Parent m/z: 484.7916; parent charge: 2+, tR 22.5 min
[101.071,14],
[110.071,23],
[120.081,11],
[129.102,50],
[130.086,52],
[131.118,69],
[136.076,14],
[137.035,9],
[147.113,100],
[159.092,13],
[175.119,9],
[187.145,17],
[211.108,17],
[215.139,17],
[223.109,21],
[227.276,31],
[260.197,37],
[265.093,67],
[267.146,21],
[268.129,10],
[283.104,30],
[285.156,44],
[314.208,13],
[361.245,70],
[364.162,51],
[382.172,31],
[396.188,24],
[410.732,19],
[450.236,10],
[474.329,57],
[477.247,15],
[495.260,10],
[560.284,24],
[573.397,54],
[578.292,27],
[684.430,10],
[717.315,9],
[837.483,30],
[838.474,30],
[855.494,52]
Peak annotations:
y1 147.113
y2 260.197
y3 361.245
y4 474.329
y5 573.397
y8 855.494
b2 211.108
b3 268.129
b4 396.188
b5 495.260
y1-H2O 129.102
y1-NH3 130.086
y6-NH3 684.430
y8-H2O 837.483
y8-NH3 838.474
b5-H2O 477.247
internal-IT-CO 187.145
internal-IT 215.139
internal-D(-h2o)GQ 283.104
internal-GQV 285.156
internal-VIT 314.208
internal-D(-h2o)GQV 382.172
imm Q 101.071
Top hit: ID(-h2o)GQVITIK
Estimated confidence: good
Modified residues: dehydration on D2
Theoretical neutral mass: 967.5702 Da
Precursor error: -1.6 ppm
Matched intensity: 65%
Cleavages seen: 8 of 8
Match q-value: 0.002
Neutral mass: 967.569 Da
Order not fixed by the main ion series: none

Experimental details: Protease for the digest: trypsin. Ion dissociation was performed by HCD.